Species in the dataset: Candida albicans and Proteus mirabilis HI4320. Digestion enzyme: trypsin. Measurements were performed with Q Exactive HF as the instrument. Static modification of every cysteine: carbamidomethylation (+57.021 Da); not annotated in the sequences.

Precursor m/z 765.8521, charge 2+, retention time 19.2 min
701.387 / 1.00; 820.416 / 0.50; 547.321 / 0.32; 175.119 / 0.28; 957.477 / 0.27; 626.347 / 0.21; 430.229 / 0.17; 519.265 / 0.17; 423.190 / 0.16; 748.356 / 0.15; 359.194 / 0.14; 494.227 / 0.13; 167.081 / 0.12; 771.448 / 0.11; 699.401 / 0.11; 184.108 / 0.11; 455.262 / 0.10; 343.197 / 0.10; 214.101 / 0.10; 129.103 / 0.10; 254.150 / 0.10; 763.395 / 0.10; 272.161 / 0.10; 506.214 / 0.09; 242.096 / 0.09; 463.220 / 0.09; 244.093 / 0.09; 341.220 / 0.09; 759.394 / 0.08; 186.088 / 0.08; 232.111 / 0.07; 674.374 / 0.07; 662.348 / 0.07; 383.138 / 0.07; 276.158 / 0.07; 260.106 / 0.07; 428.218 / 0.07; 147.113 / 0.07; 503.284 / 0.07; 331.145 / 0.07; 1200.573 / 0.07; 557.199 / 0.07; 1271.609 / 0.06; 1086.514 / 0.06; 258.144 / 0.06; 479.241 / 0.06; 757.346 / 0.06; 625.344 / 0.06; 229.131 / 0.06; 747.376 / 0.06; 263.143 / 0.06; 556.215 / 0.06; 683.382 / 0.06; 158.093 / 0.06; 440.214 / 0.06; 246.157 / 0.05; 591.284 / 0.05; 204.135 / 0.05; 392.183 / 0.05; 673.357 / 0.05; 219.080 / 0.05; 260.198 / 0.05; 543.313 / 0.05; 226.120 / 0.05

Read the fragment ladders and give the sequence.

Charge 2+ and m/z 765.8521 put the neutral mass of the precursor at 1529.690 Da.

y-ion ladder, read starting at the C-terminus, from H2O plus a proton (19.018):
y1 175.119: +156.101 = R
y2 246.157: +71.038 = A
y ion 547.321: +301.164 = residues left unassigned
y ion 662.348: +115.027 = D
y ion 763.395: +101.047 = T
y ion 820.416: +57.021 = G
y ion 957.477: +137.061 = H
y ion 1086.514: +129.037 = E
y ion 1200.573: +114.059 = N
y ion 1271.609: +71.036 = A
Last y ion to MH+: 259.09 = a gap consistent with C(+57.02) + V, or M + Q

b ions, from the N-terminus, starting at a proton (1.007):
b2 260.106: +259.099 = a gap consistent with C(+57.02) + V, or M + Q
b3 331.145: +71.039 = A

That gives [gap 259.099]ANEHGTD[gap 301.164]AR; these steps do not settle the rest.

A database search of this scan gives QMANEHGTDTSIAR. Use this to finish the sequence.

259.099 Da is QM, whose residues add up to 259.099.
301.164 Da is TSI, whose residues add up to 301.164.
Its calculated mass is 1529.689 Da, and the precursor gives 1529.690.

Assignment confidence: 0.99
Fragment assignments:
| m/z | ion |
|---|---|
| 175.119 | y1 |
| 246.157 | y2 |
| 547.321 | y5 |
| 662.348 | y6 |
| 763.395 | y7 |
| 820.416 | y8 |
| 957.477 | y9 |
| 479.241 | y9^2 |
| 1086.514 | y10 |
| 1200.573 | y11 |
| 1271.609 | y12 |
| 260.106 | b2 |
| 331.145 | b3 |
| 158.093 | y1-17 |
| 229.131 | y2-17 |
| 242.096 | b2-18 |
| 556.215 | b5-18 |
| 557.199 | b5-17 |
| 232.111 | a2 |
| 757.346 | precursor-17^2 |
| 254.150 | internal SIA-18 |
| 272.161 | internal SIA |